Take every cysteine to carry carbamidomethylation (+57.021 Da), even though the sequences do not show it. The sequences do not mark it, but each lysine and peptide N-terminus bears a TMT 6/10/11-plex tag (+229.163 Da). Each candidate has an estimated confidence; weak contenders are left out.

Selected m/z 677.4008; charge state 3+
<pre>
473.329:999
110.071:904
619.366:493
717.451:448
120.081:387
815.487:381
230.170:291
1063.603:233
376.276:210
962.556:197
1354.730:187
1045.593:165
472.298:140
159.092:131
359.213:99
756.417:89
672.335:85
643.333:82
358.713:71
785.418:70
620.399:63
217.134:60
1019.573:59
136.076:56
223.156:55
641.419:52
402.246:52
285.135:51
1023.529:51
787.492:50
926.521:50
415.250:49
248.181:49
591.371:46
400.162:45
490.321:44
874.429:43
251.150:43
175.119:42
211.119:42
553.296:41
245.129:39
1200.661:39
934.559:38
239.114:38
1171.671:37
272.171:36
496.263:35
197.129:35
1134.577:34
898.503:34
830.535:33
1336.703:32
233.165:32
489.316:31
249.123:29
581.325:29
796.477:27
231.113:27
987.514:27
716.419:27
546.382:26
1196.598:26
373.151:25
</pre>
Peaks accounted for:
376.276  y1
473.329  y2
620.399  y3
717.451  y4
830.535  y5
359.213  b1
472.298  b2
619.366  b3
716.419  b4
815.487  b5
962.556  b6
1063.603  b7
1200.661  b8
1045.593  b7-H2O
591.371  a3
787.492  a5
934.559  a6
197.129  PV internal
211.119  TH-CO internal
217.134  FP-CO internal
223.156  HL-CO internal
231.113  FT-H2O internal
239.114  TH internal
245.129  FP internal
249.123  FT internal
251.150  HL internal
110.071  Imm-H
120.081  Imm-F
230.170  intact tag
Assignment: ELFPVFTHLPFPK
Confidence: firm, 99%
Other candidates: none in contention
Mods: only the fixed ones | Formula: C96[13C]8H154N18[15N]2O21 | Explained intensity: 75% | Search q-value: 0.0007 | Protein: Bombesin receptor-activated protein C6orf89 (C6orf89, Q6UWU4) | Position in protein: 244-256 | Order taken from the database: none

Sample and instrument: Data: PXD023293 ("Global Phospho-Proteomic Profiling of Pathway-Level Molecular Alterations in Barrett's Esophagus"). Source species: Homo sapiens. The sample: material: esophageal biopsy; multiplexed: Barrett's esophagus, paired adjacent normal and non-Barrett's control biopsies. Cleaved with trypsin. Instrument: Q Exactive HF-X. The peak lists were processed by MaxQuant, which moves fragments of known charge to their 1+ m/z.